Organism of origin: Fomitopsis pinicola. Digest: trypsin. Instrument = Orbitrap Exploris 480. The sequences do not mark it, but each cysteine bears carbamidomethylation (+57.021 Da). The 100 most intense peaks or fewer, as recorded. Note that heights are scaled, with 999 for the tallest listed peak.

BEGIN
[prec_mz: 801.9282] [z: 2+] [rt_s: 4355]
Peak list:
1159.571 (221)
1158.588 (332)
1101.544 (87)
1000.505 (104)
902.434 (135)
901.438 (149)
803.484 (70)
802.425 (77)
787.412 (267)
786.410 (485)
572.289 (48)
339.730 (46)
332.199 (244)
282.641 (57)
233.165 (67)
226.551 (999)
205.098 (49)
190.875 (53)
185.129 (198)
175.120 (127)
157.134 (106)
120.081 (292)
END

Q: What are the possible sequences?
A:
1. AIFLGTVDPQSDLAR (prob. 0.99)

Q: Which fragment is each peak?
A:
mz,ion
175.12,y1+
786.41,y7+
901.44,y8+
1000.51,y9+
1101.54,y10+
1158.59,y11+
185.13,b2+
332.20,b3+
157.13,a2+
120.08,imm F
787.41,y7+ iso1
902.43,y8+ iso1

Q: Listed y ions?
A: y1, y7, y8, y9, y10 and y11.